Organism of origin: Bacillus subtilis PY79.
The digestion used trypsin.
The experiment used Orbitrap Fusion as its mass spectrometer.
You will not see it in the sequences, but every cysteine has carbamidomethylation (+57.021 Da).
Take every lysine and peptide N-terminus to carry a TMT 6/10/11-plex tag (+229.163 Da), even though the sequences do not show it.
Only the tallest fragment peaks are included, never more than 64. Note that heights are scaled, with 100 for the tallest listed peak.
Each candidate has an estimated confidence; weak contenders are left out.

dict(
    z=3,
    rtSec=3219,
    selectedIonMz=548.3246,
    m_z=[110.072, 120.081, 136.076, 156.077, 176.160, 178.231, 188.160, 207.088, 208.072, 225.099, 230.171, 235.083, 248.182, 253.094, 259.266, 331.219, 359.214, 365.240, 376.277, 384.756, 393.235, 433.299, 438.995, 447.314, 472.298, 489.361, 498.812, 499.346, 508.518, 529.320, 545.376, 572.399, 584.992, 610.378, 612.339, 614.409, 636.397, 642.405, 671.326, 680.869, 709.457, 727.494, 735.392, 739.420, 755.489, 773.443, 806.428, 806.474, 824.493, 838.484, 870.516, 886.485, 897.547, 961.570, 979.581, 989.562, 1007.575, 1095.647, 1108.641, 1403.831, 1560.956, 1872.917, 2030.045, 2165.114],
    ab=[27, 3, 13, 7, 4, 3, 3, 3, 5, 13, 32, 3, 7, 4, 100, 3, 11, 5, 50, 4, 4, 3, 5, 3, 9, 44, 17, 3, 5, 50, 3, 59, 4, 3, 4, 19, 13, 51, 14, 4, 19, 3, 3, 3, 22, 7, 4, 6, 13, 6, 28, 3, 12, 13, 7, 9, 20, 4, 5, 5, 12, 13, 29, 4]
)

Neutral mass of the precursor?
Multiplying (m/z − 1.00728) by 3 gives a neutral mass of 1641.952 Da.

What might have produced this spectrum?
ELGIIDHM(ox)IK (almost certain)

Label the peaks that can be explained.
| m/z | ion |
|---|---|
| 376.28 | y1 |
| 489.36 | y2 |
| 636.40 | y3 |
| 359.21 | b1 |
| 472.30 | b2 |
| 529.32 | b3 |
| 642.41 | b4 |
| 755.49 | b5 |
| 870.52 | b6 |
| 1007.58 | b7 |
| 572.40 | y3-CH4SO |
| 709.46 | y4-CH4SO |
| 989.56 | b7-H2O |
| 331.22 | a1 |
| 614.41 | a4 |
| 727.49 | a5 |
| 979.58 | a7 |
| 110.07 | immonium H |
| 230.17 | tag ion |

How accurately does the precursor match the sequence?
The deviation from the calculated m/z of 548.3249 is -0.6 ppm.

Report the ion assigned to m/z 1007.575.
m/z: 1007.575 | Ion: b7 | Description: the first 7 residues (ELGIIDH), charge 1+